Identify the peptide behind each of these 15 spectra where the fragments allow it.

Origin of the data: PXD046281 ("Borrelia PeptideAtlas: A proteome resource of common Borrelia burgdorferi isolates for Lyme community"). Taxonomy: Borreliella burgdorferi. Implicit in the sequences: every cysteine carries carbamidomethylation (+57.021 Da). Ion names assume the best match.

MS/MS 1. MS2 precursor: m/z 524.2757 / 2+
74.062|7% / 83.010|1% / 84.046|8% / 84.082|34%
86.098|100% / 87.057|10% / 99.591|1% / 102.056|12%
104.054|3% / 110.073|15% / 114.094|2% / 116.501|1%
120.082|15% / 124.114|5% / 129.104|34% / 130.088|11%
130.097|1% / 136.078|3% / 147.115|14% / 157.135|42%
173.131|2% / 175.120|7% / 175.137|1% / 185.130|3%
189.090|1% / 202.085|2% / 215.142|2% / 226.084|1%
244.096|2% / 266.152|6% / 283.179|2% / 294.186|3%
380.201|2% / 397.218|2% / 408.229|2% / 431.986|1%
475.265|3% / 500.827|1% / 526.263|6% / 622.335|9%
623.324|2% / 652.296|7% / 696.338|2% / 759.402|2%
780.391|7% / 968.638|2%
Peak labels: -
Ranked matches: not identified

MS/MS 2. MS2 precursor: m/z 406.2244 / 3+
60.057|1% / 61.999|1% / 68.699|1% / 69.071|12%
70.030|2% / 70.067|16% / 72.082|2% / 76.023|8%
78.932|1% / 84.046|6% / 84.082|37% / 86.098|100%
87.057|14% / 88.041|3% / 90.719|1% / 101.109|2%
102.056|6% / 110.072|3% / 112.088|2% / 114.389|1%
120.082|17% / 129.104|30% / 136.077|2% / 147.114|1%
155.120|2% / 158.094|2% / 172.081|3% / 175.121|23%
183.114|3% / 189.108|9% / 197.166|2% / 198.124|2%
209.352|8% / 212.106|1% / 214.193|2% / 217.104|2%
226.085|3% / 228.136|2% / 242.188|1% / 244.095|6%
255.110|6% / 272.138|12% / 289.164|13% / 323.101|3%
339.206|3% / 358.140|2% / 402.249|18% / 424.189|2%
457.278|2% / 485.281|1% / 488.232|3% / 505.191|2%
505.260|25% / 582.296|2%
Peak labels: 175.121 (y1 +R); 289.164 (y2 +N); 402.249 (y3 +L); 242.188 (b2 +IK); 457.278 (b4 +QS); 158.094 (y1-NH3); 272.138 (y2-NH3); 214.193 (a2); 228.136 (internal LN); 84.046 (imm. Q-NH3); 84.082 (imm. K-NH3); 86.098 (imm. L/I); 87.057 (imm. N); 88.041 (imm. D); 101.109 (imm. K); 112.088 (imm. R-NH3)
Ranked matches:
  IKQSDKN(deam)LNR (0.90)
  IKQSDKNLNR isolated at M+1 (0.05)
Either deamidation, or the instrument picked a heavier isotope.

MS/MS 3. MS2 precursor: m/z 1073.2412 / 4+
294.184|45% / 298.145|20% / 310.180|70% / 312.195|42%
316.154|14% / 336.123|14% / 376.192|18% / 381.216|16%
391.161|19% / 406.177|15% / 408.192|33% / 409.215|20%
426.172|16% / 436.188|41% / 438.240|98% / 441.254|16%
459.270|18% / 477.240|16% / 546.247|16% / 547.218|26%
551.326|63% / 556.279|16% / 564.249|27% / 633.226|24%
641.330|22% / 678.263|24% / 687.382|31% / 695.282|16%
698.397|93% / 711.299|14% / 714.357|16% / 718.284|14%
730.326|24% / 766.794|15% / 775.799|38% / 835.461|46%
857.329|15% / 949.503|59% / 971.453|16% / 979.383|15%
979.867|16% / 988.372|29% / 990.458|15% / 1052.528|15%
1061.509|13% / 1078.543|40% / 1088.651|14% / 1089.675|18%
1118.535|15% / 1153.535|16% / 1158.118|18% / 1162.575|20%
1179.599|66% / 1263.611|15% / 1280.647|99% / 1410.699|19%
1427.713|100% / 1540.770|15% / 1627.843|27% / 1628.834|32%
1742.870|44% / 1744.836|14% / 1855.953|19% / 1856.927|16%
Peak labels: -
Ranked matches: not identified

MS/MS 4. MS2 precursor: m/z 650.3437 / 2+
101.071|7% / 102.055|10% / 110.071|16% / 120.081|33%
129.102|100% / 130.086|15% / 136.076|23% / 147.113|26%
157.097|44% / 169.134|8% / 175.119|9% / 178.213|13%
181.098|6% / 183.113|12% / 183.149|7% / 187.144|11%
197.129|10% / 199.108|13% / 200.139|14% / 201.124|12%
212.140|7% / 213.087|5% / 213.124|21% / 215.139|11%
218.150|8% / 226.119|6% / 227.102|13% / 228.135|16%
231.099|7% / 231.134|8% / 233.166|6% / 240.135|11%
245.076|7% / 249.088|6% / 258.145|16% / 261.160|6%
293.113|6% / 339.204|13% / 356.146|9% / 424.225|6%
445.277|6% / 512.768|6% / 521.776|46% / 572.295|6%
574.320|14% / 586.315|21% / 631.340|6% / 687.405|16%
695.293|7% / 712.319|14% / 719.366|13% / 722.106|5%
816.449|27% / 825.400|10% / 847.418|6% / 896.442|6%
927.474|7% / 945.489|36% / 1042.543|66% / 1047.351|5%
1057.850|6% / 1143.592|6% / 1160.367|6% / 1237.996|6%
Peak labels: 147.113 (y1 +K); 218.150 (y2 +A); 445.277 (y4 +NL); 574.320 (y5 +E); 687.405 (y6 +L); 816.449 (y7 +E); 945.489 (y8 +E); 1042.543 (y9 +P); 521.776 (y9²⁺); 1143.592 (y10 +T); 572.295 (y10²⁺); 129.102 (y1-H2O); 130.086 (y1-NH3); 200.139 (y2-H2O); 201.124 (y2-NH3); 927.474 (y8-H2O); 512.768 (y9-H2O²⁺); 356.146 (internal PEE); 712.319 (internal PEELEN); 102.055 (imm. E)
Ranked matches:
  (ac)-LTPEELENLAK isolated at M+1 (0.90)

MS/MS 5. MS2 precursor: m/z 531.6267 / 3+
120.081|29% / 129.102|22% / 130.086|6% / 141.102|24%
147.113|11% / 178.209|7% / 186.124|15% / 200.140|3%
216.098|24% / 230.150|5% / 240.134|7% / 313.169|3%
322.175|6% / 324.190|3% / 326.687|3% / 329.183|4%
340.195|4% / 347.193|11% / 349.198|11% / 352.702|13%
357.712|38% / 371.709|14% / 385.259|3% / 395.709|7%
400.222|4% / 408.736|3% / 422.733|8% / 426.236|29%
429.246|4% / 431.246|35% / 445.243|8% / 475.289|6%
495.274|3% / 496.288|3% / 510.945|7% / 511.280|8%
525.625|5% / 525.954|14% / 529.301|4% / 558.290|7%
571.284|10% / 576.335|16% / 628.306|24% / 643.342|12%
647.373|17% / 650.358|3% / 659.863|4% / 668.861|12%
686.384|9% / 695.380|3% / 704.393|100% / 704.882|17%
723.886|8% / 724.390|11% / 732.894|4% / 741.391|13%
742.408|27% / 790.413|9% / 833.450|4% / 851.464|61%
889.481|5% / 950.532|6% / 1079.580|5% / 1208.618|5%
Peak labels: -
Ranked matches: none found

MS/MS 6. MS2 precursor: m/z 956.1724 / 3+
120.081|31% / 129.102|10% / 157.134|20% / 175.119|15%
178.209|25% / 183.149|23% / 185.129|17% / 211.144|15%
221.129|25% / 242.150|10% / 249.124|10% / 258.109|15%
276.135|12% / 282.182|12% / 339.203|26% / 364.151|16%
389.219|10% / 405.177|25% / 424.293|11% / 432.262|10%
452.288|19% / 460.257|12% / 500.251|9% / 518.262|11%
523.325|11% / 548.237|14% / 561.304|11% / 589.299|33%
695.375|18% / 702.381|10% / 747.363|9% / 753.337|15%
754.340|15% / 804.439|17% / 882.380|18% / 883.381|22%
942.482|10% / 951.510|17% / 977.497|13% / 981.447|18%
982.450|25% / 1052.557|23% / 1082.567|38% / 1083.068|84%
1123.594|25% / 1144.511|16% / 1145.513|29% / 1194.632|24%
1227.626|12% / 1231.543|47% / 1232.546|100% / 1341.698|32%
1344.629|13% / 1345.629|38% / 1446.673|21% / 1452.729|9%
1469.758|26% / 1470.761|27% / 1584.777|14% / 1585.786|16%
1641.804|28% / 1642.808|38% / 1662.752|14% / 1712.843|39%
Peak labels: 804.439 (y7); 951.510 (y8 +F); 1052.557 (y9 +T); 1123.594 (y10 +A); 1194.632 (y11 +A); 1341.698 (y12 +F); 1469.758 (y13 +Q); 1584.777 (y14 +D); 1641.804 (y15 +G); 1712.843 (y16 +A); 977.497 (y19²⁺ +AGI); 1082.567 (y21²⁺ +PI); 185.129 (b2 +AL); 389.219 (b4 +FG); 460.257 (b5 +A); 589.299 (b6 +E); 702.381 (b7 +I); 129.102 (y1-H2O); 1452.729 (y13-NH3); 157.134 (a2); 432.262 (a5); 561.304 (a6); 242.150 (internal IAG); 258.109 (internal GAE); 276.135 (internal FGA); 282.182 (internal PIA); 339.203 (internal PIAG); 405.177 (internal FGAE); 452.288 (internal PIAGI); 523.325 (internal PIAGIA); 120.081 (imm. F); 1083.068 (y21²⁺ iso1); 1470.761 (y13 iso1); 1585.786 (y14 iso1); 1642.808 (y15 iso1)
Ranked matches:
  ALFGAEIPIAGIAGDQFAATFGQACLKK isolated at M+1 (0.99)

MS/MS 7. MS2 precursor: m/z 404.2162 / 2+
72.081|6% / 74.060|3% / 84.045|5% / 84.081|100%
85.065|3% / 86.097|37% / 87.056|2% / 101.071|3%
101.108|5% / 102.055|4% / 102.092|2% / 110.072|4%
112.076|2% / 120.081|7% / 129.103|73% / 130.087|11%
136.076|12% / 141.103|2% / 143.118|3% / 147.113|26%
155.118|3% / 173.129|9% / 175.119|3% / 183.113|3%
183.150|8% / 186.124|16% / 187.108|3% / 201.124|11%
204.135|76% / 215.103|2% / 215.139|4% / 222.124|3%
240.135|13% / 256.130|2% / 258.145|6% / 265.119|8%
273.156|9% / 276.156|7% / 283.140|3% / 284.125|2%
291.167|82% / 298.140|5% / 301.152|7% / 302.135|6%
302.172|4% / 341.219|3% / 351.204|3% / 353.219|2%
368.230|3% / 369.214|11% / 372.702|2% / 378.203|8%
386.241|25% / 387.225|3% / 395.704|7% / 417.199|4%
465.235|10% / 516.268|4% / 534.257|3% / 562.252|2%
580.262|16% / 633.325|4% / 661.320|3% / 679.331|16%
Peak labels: 147.113 (y1 +K); 204.135 (y2 +G); 291.167 (y3 +S); 378.203 (y4 +S); 465.235 (y5 +S); 516.268 (b5); 129.103 (y1-H2O); 130.087 (y1-NH3); 186.124 (y2-H2O); 187.108 (y2-NH3); 273.156 (y3-H2O); 102.055 (a1); 201.124 (a2); 387.225 (internal VLSS); 72.081 (imm. V); 84.081 (imm. K-NH3); 86.097 (imm. L/I); 101.108 (imm. K)
Ranked matches:
  (ac)-SVLSSSGK isolated at M+1 (0.90)

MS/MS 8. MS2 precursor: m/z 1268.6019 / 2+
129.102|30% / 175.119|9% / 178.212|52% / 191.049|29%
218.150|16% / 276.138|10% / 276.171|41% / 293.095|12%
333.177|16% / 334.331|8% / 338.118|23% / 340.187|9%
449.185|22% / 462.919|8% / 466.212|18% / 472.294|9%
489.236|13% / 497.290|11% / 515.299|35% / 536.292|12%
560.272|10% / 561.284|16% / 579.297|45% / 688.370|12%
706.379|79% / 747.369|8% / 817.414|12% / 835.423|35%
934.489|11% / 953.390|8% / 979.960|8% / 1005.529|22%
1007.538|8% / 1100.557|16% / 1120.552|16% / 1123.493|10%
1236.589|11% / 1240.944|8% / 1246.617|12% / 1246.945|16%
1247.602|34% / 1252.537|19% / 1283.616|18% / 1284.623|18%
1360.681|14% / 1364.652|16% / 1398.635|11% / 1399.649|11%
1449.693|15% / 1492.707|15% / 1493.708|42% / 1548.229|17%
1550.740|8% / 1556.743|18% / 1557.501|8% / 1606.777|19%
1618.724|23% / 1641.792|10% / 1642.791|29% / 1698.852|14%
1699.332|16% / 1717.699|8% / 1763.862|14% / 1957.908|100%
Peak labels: 218.150 (y2 +AK); 333.177 (y3 +D); 706.379 (y6 +PYI); 835.423 (y7 +E); 934.489 (y8 +V); 1005.529 (y9 +A); 1120.552 (y10 +D); 1283.616 (y11 +Y); 1398.635 (y12 +D); 1618.724 (y14 +GY); 1957.908 (y17 +PEL); 129.102 (y1-H2O); 688.370 (y6-H2O); 817.414 (y7-H2O); 340.187 (internal LPE); 489.236 (internal VEPY); 560.272 (internal PELGY); 561.284 (internal PELGY iso1); 1284.623 (y11 iso1); 1399.649 (y12 iso1)
Ranked matches:
  (ac)-M(ox)FKLPELGYDYDAVEPYIDAK isolated at M+1 (0.99)

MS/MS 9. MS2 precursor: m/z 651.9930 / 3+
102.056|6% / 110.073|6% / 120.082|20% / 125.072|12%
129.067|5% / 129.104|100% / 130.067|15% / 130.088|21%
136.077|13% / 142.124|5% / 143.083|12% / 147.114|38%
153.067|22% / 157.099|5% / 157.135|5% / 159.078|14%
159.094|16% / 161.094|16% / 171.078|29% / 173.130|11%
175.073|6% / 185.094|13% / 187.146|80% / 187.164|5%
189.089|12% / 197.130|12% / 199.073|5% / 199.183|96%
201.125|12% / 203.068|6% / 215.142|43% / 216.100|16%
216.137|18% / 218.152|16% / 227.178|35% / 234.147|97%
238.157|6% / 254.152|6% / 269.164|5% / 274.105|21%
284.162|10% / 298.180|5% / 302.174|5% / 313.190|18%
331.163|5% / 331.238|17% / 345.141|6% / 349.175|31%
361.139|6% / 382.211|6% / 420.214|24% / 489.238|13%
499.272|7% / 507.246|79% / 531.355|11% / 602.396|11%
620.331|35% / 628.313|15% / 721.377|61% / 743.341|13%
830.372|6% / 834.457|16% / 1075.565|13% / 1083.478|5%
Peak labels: -
Ranked matches: no peptide assigned

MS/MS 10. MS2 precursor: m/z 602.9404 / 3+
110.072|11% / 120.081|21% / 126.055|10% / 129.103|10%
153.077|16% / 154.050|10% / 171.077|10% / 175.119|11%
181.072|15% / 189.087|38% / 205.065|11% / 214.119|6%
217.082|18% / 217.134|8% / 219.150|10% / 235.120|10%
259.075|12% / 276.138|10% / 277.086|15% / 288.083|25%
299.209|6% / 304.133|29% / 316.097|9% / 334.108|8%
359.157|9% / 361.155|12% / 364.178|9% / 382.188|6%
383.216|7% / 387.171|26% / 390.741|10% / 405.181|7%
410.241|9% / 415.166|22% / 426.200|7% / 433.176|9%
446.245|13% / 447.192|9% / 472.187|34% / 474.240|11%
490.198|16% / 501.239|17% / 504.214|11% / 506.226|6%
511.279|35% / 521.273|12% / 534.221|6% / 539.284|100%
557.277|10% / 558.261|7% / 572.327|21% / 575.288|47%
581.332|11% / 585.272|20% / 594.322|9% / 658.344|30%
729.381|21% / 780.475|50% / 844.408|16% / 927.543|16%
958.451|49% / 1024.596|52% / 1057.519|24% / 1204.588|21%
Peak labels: -
Ranked matches: no reliable match

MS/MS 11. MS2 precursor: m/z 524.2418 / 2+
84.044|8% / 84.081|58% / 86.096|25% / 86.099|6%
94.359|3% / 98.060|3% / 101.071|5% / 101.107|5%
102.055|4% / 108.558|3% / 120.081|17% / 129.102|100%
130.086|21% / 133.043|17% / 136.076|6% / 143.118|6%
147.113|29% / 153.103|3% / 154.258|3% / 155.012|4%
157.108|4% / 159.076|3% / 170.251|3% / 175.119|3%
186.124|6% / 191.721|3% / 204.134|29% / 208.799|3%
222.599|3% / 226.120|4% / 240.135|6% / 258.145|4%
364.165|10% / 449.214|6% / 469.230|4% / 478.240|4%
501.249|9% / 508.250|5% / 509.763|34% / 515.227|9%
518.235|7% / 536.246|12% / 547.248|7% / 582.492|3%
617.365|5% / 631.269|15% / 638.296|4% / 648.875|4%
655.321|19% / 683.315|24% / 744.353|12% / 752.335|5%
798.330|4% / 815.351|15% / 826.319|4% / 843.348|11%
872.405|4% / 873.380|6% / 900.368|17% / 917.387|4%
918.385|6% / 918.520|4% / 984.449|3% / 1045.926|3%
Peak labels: 147.113 (y1 +K); 204.134 (y2 +G); 364.165 (y3 +C); 449.214 (b3 +RYE); 536.246 (b4 +S); 683.315 (b5 +F); 843.348 (b6 +C); 900.368 (b7 +G); 129.102 (y1-H2O); 130.086 (y1-NH3); 186.124 (y2-H2O); 518.235 (b4-H2O); 826.319 (b6-NH3); 508.250 (a4); 655.321 (a5); 815.351 (a6); 515.227 (parent-NH3²⁺); 84.044 (imm. E-H2O); 84.081 (imm. K-NH3); 101.107 (imm. K); 102.055 (imm. E); 120.081 (imm. F); 133.043 (imm. C(cam)); 136.076 (imm. Y)
Ranked matches:
  RYESFCGK isolated at M+1 (0.99)

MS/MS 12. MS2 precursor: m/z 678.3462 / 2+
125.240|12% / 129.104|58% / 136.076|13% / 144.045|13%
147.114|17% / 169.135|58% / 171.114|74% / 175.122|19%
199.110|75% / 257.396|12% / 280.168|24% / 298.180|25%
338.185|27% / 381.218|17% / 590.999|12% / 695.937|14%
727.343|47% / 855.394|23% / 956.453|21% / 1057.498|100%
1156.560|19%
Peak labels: -
Ranked matches: no reliable match

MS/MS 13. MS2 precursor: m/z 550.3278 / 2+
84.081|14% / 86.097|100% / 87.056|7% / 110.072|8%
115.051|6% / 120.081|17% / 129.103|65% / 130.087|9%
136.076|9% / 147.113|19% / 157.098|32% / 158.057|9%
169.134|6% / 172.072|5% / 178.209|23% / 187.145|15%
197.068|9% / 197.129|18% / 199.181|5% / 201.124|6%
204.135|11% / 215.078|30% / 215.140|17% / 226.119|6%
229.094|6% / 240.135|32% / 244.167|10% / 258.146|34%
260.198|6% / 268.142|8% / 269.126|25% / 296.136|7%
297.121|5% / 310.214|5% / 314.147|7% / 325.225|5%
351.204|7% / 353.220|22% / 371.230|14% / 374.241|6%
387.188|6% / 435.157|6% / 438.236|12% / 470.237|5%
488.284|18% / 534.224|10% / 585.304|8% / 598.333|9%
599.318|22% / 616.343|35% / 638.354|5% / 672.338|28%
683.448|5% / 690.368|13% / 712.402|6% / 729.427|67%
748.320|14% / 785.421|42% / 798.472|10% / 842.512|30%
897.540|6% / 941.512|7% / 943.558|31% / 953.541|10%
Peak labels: 147.113 (y1 +K); 260.198 (y2 +L); 374.241 (y3 +N); 488.284 (y4 +N); 616.343 (y5 +Q); 729.427 (y6 +L); 842.512 (y7 +L); 943.558 (y8 +T); 129.103 (y1-H2O); 130.087 (y1-NH3); 599.318 (y5-NH3); 712.402 (y6-NH3); 470.237 (internal LQNN); 84.081 (imm. K-NH3); 86.097 (imm. L/I); 87.056 (imm. N)
Ranked matches:
  (ac)-LTLLQNNLK isolated at M+1 (0.90)

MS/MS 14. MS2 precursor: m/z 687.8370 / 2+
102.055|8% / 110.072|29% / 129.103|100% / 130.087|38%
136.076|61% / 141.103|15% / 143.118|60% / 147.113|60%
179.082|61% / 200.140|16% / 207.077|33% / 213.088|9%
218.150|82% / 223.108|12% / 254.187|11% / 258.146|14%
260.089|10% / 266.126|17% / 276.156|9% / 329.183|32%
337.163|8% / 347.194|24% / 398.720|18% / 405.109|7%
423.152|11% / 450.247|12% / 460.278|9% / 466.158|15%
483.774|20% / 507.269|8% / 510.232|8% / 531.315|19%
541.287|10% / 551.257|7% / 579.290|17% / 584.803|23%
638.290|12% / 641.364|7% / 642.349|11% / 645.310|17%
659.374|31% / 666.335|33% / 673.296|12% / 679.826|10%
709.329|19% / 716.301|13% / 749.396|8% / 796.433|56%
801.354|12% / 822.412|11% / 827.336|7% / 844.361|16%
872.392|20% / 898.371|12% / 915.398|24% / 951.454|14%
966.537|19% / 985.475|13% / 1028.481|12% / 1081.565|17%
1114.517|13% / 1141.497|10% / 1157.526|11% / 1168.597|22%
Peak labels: 147.113 (y1 +K); 218.150 (y2 +A); 347.194 (y3 +E); 460.278 (y4 +I); 531.315 (y5 +A); 659.374 (y6 +Q); 796.433 (y7 +H); 398.720 (y7²⁺); 966.537 (y9 +GL); 483.774 (y9²⁺); 1081.565 (y10 +D); 541.287 (y10²⁺); 1168.597 (y11 +S); 584.803 (y11²⁺); 129.103 (y1-H2O); 130.087 (y1-NH3); 200.140 (y2-H2O); 329.183 (y3-H2O); 641.364 (y6-H2O); 642.349 (y6-NH3); 260.089 (internal SDG); 266.126 (internal HQ); 337.163 (internal HQA); 450.247 (internal LHQA); 102.055 (imm. E); 110.072 (imm. H); 136.076 (imm. Y)
Ranked matches:
  (ac)-YSDGLHQAIEAK isolated at M+1 (0.90)

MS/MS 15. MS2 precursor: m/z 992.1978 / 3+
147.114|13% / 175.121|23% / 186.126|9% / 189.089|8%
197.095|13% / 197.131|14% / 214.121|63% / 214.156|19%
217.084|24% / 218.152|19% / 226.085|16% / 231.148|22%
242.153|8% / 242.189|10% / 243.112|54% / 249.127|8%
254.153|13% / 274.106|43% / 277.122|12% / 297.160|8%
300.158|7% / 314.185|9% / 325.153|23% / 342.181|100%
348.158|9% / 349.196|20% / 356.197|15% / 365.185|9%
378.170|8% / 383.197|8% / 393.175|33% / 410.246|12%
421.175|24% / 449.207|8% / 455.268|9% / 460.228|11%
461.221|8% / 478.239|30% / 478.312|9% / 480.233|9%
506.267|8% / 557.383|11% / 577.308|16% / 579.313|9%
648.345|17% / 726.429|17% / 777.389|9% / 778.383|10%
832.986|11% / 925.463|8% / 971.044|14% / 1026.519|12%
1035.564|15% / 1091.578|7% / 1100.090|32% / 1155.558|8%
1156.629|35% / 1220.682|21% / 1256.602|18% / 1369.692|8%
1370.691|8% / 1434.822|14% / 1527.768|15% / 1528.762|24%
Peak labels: -
Ranked matches: no reliable match